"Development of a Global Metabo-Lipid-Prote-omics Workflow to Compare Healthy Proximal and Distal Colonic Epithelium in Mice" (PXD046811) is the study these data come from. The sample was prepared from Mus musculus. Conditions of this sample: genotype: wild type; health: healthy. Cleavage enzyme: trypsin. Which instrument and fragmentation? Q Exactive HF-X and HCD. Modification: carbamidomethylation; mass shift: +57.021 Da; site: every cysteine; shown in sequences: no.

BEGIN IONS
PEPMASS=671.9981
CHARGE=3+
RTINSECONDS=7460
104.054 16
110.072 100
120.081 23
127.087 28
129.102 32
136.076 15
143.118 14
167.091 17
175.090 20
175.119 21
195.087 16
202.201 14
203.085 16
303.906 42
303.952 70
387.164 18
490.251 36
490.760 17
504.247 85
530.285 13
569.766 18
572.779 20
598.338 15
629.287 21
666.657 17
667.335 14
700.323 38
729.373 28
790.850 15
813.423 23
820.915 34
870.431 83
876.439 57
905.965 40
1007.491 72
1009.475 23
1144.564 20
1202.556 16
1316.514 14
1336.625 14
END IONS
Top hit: RDDLEALGHMFMYFLR
Certainty: near certain
Modified residues: none
Elemental formula: C91H136N24O24S2
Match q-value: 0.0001
Precursor neutral mass: 2012.972 Da
Fragment matches:
104.054  immonium M
110.072  immonium H
120.081  immonium F
136.076  immonium Y
167.091  internal GH-CO
175.119  y1+
195.087  internal GH
387.164  b3+
504.247  b9++
569.766  b10++
572.779  y8++
598.338  y4+
629.287  b5+
700.323  b6+
729.373  y5+
813.423  b7+
870.431  b8+
876.439  y6+
1007.491  b9+
1144.564  y8+